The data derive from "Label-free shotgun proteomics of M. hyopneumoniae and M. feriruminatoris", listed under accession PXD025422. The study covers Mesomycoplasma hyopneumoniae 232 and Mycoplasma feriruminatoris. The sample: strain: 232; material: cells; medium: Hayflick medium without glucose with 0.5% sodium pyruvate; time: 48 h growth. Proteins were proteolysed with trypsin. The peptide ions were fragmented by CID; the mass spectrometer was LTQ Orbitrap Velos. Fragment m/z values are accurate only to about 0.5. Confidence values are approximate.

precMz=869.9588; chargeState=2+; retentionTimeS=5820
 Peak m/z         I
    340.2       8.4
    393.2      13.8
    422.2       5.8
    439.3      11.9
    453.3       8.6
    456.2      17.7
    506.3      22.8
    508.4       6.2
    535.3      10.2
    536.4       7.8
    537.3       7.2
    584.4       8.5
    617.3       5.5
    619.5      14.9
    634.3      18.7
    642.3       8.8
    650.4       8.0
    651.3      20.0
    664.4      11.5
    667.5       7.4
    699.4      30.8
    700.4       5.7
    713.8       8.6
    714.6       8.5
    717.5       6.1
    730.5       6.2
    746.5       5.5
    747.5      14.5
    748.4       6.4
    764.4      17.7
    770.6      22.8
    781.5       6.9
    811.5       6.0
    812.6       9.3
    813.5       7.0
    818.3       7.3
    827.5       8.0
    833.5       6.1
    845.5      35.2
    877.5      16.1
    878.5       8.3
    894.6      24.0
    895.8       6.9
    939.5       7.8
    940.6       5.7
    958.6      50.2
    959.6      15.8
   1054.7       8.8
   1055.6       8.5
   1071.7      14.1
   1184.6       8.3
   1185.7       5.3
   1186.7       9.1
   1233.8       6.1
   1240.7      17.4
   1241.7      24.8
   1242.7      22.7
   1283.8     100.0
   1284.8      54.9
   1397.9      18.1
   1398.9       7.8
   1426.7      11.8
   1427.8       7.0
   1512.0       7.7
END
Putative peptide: NLNNPDLIPEIIMDK, probability 99%
Mods: none
Molecular formula: C76H127N19O25S
Precursor mass error: +3.4 ppm
Share of listed intensity explained: 65%
Taxon: Mesomycoplasma hyopneumoniae
Neutral mass: 1737.903 Da
Cleavage: one end was not made by the enzyme
Identified fragments: 393.2 (y3), 506.3 (y4), 619.5 (y5), 748.4 (y6), 845.5 (y7), 958.6 (y8), 1071.7 (y9), 1186.7 (y10), 1283.8 (y11), 642.3 (y11(2+)), 1397.9 (y12), 699.4 (y12(2+)), 456.2 (b4), 781.5 (b7), 894.6 (b8), 1233.8 (b11), 730.5 (y6-18), 827.5 (y7-18), 1054.7 (y9-17), 747.5 (y13-18(2+)), 439.3 (b4-17), 535.3 (b5-18), 650.4 (b6-18), 651.3 (b6-17), 764.4 (b7-17), 877.5 (b8-17), 878.5 (b8-17 iso1), 895.8 (b8 iso1), 959.6 (y8 iso1), 1284.8 (y11 iso1), 1398.9 (y12 iso1)